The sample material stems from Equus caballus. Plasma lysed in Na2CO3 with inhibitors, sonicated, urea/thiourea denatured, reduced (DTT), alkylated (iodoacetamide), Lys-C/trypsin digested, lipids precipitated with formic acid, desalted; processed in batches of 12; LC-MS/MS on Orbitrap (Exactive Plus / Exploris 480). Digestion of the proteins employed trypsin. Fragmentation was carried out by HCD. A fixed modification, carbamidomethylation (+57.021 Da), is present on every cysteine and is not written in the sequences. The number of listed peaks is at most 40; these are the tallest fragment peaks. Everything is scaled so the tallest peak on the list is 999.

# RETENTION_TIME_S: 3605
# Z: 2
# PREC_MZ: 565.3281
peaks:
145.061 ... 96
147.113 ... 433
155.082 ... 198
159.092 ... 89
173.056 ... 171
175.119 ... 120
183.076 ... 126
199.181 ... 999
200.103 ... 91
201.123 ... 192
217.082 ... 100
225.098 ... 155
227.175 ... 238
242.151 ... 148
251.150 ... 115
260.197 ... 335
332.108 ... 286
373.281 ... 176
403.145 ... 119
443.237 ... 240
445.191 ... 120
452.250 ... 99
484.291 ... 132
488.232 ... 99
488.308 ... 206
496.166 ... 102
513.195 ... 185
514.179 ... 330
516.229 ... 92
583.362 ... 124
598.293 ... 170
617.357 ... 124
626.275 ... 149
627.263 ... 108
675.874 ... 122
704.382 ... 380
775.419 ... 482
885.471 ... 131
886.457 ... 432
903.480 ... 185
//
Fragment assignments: y1 = 147.11, a2 = 199.18, QA internal = 200.10, SE internal = 217.08, b2 = 227.18, LQ internal = 242.15, y2 = 260.20, SED internal = 332.11, y3 = 373.28, ASED internal = 403.15, y8-H2O++ = 443.24, SEDL internal = 445.19, y4 = 488.31, y6 = 704.38, y7 = 775.42, y8-H2O = 885.47, y8-NH3 = 886.46, y8 = 903.48
Match: LLQASEDLLK, 0.99
Mods: none
Theoretical neutral mass: 1128.6390 Da
Intensity explained: 62%
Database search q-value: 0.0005
Protein: Nucleoside diphosphate kinase (NME2, A0A9L0SKQ6)
Residues: 303-312
Neutral mass: 1128.642 Da